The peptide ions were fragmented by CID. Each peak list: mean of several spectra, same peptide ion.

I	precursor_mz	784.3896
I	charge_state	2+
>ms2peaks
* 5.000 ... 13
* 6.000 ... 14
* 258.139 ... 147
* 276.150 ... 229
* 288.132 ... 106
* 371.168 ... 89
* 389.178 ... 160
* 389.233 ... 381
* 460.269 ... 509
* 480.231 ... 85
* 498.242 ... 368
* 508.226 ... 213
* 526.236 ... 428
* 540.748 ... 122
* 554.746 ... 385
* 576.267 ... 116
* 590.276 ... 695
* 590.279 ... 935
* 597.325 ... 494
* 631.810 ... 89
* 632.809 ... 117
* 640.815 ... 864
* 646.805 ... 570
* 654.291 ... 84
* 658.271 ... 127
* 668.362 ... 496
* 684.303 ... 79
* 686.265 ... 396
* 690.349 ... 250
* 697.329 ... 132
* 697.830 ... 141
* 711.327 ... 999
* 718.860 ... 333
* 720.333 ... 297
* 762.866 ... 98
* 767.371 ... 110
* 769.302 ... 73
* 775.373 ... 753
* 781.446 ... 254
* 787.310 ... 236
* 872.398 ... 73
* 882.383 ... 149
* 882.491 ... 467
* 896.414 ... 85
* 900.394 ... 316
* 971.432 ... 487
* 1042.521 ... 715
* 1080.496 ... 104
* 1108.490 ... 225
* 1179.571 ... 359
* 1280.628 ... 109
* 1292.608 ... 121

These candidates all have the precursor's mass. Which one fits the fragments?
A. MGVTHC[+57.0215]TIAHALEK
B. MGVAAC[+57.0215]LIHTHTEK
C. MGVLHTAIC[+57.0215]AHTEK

A, sequence MGVTHC[+57.0215]TIAHALEK. How many b and y ions match? 24 for A, 9 for B and 9 for C.

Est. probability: 99%
Assigned peaks: y2-H2O at 258.139; y2 at 276.150; b3 at 288.132; b4-H2O at 371.168; b4 at 389.178; y3 at 389.233; y4 at 460.269; a5 at 498.242; b5-H2O at 508.226; b5 at 526.236; b10++ at 554.746; y5 at 597.325; y11-H2O++ at 631.810; y11++ at 640.815; b12++ at 646.805; a6 at 658.271; y6 at 668.362; b6 at 686.265; y12++ at 690.349; b13++ at 711.327; y13++ at 718.860; b7-H2O at 769.302; parent-H2O++ at 775.373; y7 at 781.446; b7 at 787.310; a8 at 872.398; b8-H2O at 882.383; y8 at 882.491; b8 at 900.394; b9 at 971.432; y9 at 1042.521; a10 at 1080.496; b10 at 1108.490; y10 at 1179.571; y11 at 1280.628; b12 at 1292.608